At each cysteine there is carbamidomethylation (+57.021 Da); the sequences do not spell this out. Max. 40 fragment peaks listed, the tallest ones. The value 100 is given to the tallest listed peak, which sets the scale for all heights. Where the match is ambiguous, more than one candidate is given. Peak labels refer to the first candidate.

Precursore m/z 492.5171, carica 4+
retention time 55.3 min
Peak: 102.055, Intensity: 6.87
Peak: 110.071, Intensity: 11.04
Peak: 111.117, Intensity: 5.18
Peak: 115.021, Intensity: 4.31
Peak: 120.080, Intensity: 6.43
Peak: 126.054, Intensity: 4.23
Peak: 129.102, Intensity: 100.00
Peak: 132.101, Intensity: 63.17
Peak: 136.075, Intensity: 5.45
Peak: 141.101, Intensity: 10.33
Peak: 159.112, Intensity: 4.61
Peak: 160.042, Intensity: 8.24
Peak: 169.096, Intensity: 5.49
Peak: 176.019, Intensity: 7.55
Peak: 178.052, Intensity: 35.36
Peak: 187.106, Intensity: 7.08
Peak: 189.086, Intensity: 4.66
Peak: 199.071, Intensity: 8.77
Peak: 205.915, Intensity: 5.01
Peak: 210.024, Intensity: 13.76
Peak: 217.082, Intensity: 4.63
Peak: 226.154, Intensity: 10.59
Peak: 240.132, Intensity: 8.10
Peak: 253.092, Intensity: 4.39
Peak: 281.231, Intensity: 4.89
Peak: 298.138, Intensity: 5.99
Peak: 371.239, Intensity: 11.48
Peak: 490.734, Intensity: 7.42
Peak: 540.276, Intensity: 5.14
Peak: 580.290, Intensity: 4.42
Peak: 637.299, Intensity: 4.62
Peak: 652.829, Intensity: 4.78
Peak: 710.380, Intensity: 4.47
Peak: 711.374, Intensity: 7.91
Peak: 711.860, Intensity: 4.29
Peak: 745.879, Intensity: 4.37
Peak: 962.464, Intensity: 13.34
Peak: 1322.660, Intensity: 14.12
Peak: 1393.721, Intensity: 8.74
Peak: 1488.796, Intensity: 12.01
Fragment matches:
| m/z | ion |
|---|---|
| 132.10 | y1 +L |
| 217.08 | b2 +ES |
| 490.73 | b10++ |
| 540.28 | b11++ +V |
| 1322.66 | b13 +KD |
| 711.37 | b14++ +V |
| 199.07 | b2-H2O |
| 298.14 | b3-H2O |
| 710.38 | b8-H2O |
| 962.46 | b10-H2O |
| 652.83 | b13-H2O++ |
| 102.06 | a1 |
| 189.09 | a2 |
| 110.07 | immonium H |
Peptide call: ESVGKGAVHDVKDVLDSVL
Estimated probability: 0.90
Modifications: none
Calculated mass: 1966.0371 Da
Intensity explained: 35%
Organism: Homo sapiens
Observed mass: 1966.039 Da
Residues whose order the peaks leave open: E1-S2, V3-D10, K12-D13, L15-V18

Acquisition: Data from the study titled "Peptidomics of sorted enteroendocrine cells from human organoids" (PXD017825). Sample origin: Homo sapiens. Sample conditions: strain: hGLU-Venus ileal organoid line; material: FACS-sorted cells from ileal organoids; genotype: Venus knock-in at proglucagon locus; extract: peptide extract (acetonitrile precipitation, SPE, reduced and alkylated). No protease was used to prepare these peptides. Instrument used: Q Exactive.